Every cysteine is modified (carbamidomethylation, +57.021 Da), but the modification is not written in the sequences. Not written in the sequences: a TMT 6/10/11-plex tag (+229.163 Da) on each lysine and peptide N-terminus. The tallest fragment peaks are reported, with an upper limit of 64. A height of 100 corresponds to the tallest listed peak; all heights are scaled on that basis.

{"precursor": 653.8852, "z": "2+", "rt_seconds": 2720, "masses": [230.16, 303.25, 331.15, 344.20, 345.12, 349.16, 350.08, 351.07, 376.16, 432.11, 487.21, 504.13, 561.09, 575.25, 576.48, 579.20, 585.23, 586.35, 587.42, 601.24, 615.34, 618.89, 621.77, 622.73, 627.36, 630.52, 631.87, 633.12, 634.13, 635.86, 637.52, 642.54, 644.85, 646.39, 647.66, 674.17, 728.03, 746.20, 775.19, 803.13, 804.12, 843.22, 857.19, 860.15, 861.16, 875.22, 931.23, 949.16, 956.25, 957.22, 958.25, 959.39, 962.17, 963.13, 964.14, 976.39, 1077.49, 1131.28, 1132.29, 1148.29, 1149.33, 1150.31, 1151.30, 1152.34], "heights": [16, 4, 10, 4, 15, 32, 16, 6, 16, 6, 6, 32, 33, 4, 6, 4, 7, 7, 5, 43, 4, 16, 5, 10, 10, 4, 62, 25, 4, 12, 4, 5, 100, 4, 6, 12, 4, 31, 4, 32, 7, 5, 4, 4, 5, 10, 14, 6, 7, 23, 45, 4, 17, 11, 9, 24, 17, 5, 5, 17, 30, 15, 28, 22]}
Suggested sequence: TTELEQK (98%)
Modifications: only the fixed ones
Molecular formula: C51[13C]8H101N11[15N]2O19
Monoisotopic mass: 1305.7546 Da
Bond coverage: 6 of 6
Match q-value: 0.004
Protein's organism: Mus musculus
Peaks accounted for:
ion	m/z
prec-H2O 2+	644.85
b3	561.09
b5	803.13
y2	504.13
y4	746.20
y3	633.12
y6	976.39
y1	376.16
b6	931.23
b4	674.17
y5	875.22
b1	331.15
b5 isotope	804.12
b2	432.11
y3 isotope	634.13
a5	775.19
y5-H2O	857.19

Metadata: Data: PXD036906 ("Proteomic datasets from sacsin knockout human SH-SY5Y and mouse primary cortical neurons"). Source species: Mus musculus. Proteins were digested with trypsin. These are CID spectra. Fragment m/z values are accurate only to about 0.5.